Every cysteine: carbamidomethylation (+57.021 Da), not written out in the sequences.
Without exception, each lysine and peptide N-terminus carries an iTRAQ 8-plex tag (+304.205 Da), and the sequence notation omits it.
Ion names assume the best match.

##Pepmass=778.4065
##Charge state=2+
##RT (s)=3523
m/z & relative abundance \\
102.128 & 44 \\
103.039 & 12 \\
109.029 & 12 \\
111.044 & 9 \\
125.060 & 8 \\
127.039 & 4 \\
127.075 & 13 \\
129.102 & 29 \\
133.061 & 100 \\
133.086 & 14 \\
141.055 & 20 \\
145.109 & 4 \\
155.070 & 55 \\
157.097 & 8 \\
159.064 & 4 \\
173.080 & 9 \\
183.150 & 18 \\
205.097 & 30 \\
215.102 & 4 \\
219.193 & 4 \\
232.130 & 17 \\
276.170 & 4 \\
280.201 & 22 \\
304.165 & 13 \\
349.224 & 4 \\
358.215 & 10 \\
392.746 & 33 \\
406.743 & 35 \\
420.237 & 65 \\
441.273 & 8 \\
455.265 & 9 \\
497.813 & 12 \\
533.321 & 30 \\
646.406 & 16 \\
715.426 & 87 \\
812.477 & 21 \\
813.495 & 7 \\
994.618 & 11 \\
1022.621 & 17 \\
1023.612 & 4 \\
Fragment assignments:
  133.061 y1
  232.130 y2
  420.237 b1
  533.321 b2
  646.406 b3
  215.102 y2-NH3
  715.426 b4-H3PO4
  812.477 b5-H3PO4
  1022.621 b7-H3PO4
  129.102 int(GV-CO)
  157.097 int(GV)
  205.097 int(FG)
  304.165 int(FGV)
  358.215 int(PIF)
  455.265 int(PPIF)
Call: DILS(ph)PPIFGVN, very high
Modifications: phosphorylation on S4 | Chemical formula: C62[13C]7H111N15[15N]O22P | Theoretical neutral mass: 1554.8002 Da | Precursor error: -1.1 ppm | Matched intensity: 55% | Bonds covered: 5 of 10 | Source protein: Accessory gland protein Acp36DE (Acp36DE, Q9V3R1) | Precursor neutral mass: 1554.798 Da | Termini: one end was not made by the enzyme | Order taken from the database: S4-G9

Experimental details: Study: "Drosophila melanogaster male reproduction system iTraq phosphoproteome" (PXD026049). This one is from Drosophila melanogaster. The sample: material: male reproductive system (testis, accessory gland, ejaculatory duct, ejaculatory bulb); extract: TiO2 phosphopeptide enrichment; mixed conditions: Wolbachia wMel-infected and uninfected males, 3 replicates each. Digestion: trypsin. How were the spectra acquired? On Q Exactive HF, using HCD.